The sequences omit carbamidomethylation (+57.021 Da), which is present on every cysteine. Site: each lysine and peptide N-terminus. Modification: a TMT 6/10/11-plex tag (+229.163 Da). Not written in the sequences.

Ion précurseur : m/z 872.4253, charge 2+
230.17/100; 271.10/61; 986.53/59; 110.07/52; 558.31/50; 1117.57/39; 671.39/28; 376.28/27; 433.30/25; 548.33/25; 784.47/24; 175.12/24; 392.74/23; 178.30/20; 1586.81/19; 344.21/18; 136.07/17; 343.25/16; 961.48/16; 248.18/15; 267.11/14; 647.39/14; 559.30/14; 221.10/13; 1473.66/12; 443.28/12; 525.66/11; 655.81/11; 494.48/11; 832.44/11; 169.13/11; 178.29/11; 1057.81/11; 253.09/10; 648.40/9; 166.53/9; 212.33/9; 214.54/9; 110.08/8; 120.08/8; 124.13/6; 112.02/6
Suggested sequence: NVDLLSDMVQEHD - secure
Modified residues: only the fixed ones
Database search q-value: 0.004
Peak annotations:
- 230.17: cleaved tag
- 271.10: y2
- 986.53: b7
- 110.07: imm. H
- 558.31: b3
- 1117.57: b8
- 671.39: b4
- 784.47: b5
- 344.21: b1
- 443.28: b2
- 253.09: y2-H2O

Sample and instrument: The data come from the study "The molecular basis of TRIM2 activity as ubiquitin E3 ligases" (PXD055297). The study covers Homo sapiens and Mus musculus. The sample: method: TMT isobaric labelling, high pH reversed-phase fractionation, nanoLC-MS/MS DDA; fraction: fraction 11. Protease: trypsin. MS2 fragmentation method: HCD.